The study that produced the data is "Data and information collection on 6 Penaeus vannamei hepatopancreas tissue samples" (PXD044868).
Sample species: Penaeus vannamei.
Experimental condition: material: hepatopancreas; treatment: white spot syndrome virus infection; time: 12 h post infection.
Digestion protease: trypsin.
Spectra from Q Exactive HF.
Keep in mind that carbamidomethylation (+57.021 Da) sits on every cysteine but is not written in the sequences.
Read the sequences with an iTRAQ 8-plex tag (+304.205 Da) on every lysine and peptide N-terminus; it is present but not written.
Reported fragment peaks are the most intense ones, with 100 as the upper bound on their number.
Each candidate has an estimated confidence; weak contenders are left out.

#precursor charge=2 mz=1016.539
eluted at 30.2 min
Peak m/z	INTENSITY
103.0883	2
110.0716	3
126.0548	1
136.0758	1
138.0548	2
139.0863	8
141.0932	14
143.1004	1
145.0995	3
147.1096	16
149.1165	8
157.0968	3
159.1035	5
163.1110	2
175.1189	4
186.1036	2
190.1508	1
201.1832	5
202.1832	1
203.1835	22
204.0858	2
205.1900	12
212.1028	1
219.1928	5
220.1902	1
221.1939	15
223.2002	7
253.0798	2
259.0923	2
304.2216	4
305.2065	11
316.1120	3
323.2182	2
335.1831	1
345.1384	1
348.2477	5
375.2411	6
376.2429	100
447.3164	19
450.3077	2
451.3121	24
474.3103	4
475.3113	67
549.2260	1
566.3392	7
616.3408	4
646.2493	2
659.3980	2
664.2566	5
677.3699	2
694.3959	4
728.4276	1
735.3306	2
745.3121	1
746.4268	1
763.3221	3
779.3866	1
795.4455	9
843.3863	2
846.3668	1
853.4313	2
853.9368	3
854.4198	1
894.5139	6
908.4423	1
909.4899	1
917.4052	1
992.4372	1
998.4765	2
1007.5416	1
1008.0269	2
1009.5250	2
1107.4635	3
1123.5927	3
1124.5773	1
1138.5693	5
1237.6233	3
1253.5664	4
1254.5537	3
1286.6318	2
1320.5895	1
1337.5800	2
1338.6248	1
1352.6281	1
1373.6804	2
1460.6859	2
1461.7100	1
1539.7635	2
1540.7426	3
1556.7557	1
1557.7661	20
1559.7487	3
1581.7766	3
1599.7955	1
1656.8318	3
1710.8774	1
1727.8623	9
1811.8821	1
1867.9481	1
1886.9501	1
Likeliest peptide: AVPSSYNDVTQDK 99%
PTMs: only the fixed ones
Chemical formula: C74[13C]14H142N22[15N]2O30
Calculated monoisotopic mass: 2031.0734 Da
Cleavages seen: 12 of 12
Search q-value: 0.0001
Peak labels:
  376.2429 b1
  475.3113 b2
  451.3121 y1
  1557.7661 y11
  447.3164 a2
  795.4455 y4
  566.3392 y2
  894.5139 y5
  1138.5693 b8
  348.2477 a1
  664.2566 internal PSSYND
  694.3959 y3
  1123.5927 y7
  1656.8318 y12
  1581.7766 b12
  1237.6233 b9
  1540.7426 y11-NH3
  1539.7635 y11-H2O
  677.3699 y3-NH3
  1009.5250 y6
  1286.6318 y8
  1373.6804 y9
  659.3980 b4
  1008.0269 prec-NH3++
  1460.6859 y10
  136.0758 imm(Y)
  345.1384 internal TQD
  549.2260 internal PSSYN
  779.3866 y11++
  746.4268 b5
  1007.5416 prec-H2O++
  909.4899 b6
  728.4276 b5-H2O